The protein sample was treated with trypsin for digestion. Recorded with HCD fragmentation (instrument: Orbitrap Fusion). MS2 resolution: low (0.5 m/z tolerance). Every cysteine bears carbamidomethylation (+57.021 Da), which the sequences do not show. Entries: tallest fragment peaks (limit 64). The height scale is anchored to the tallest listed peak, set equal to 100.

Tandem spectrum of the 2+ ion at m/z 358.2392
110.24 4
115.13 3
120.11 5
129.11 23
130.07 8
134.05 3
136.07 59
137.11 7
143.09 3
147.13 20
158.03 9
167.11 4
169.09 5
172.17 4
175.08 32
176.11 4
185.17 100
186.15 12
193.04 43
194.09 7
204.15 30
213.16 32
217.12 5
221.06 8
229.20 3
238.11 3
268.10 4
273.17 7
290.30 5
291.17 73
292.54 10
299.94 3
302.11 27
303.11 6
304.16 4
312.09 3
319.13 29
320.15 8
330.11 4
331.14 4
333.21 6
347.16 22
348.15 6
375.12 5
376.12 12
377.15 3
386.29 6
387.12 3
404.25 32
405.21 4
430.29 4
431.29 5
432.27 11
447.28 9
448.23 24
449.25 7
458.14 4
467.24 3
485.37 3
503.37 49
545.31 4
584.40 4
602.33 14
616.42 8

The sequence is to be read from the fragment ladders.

Precursor at m/z 358.2392 and 2+, hence neutral mass 714.464 Da.

The y ladder begins at 19.018 (water plus a proton) and is read from the C-terminus:
y1 147.13: +128.11 = K/Q
y2 204.15: +57.02 = G
y3 291.17: +87.02 = S
y4 404.25: +113.08 = L/I
y5 503.37: +99.12 = V
y6 616.42: +113.05 = L/I
Delta mass, final y ion to intact peptide (MH+): 99.05 = V

The assignment is VIVLSGK, and calculation gives its mass as 714.464 Da. Caveat: nothing in these steps tells L from I or K from Q.

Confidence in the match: 99%
Peak assignments: 129.11 y(1)-H2O, 147.13 y(1), 185.17 a(2), 204.15 y(2), 213.16 b(2), 273.17 y(3)-H2O, 291.17 y(3), 386.29 y(4)-H2O, 404.25 y(4), 405.21 y(4) 13C, 485.37 y(5)-H2O, 503.37 y(5), 616.42 y(6)